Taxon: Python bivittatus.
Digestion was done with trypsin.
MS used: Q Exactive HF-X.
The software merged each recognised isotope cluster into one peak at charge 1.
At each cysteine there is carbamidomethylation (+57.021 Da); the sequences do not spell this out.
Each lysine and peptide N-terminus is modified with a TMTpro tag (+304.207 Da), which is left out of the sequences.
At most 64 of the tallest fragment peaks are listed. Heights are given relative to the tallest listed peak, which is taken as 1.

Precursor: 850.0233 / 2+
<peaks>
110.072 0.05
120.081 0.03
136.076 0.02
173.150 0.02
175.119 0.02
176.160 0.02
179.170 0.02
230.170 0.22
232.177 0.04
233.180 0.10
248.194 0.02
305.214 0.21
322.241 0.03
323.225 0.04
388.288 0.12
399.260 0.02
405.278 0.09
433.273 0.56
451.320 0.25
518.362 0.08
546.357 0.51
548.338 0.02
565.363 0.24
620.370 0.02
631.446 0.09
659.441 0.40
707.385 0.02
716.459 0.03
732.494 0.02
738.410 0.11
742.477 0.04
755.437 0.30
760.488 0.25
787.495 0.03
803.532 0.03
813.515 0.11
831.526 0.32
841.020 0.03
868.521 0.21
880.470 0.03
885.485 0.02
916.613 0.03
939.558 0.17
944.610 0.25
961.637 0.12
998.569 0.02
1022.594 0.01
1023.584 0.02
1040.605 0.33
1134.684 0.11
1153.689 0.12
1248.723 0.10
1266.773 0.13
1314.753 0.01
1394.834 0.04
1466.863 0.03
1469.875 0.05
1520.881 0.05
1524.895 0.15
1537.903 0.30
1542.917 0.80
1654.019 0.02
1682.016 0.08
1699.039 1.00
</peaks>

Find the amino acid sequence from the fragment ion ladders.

At charge 2+, a precursor m/z of 850.0233 gives a neutral mass of 1698.032 Da.

y ions in order from the C-terminus, measured from water plus a proton (19.018):
y1 451.320: +432.302 = K(+304.21)
y2 565.363: +114.043 = N
y3 755.437: +190.074 = W(+3.99)
y4 868.521: +113.084 = L/I
y5 939.558: +71.037 = A
y6 1040.605: +101.047 = T
y7 1153.689: +113.084 = L/I
y8 1266.773: +113.084 = L/I
The last y ion falls 432.27 short of MH+, which corresponds to Q with the terminal +304.21

The b ions, taken from the N-terminus, build up from a proton (1.007):
b1 433.273: +432.266 = Q with the terminal +304.21
b2 546.357: +113.084 = L/I
b3 659.441: +113.084 = L/I
b4 760.488: +101.047 = T
b5 831.526: +71.038 = A
b6 944.610: +113.084 = L/I
b7 1134.684: +190.074 = W(+3.99)
b8 1248.723: +114.039 = N
The gap from the last b ion to the whole peptide (MH+, less water) is 432.31, which corresponds to K(+304.21)

We match the spectrum to QLITALW(+3.99)NK, calculated mass 1698.033 Da. The ladders do not distinguish L from I.

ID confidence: fairly confident
Marked peaks: {"tag ion": 305.214, "int. LITA": 399.260, "a1": 405.278, "b1": 433.273, "y1": 451.320, "a2": 518.362, "b2": 546.357, "y2-NH3": 548.338, "y2": 565.363, "a3": 631.446, "b3": 659.441, "a4": 732.494, "y3-NH3": 738.410, "b4-H2O": 742.477, "y3": 755.437, "b4": 760.488, "a5": 803.532, "b5-H2O": 813.515, "b5": 831.526, "parent-H2O++": 841.020, "y4": 868.521, "a6": 916.613, "y5": 939.558, "b6": 944.610, "y6-H2O": 1022.594, "y6-NH3": 1023.584, "y6": 1040.605, "b7": 1134.684, "y7": 1153.689, "b8": 1248.723, "y8": 1266.773, "parent": 1699.039}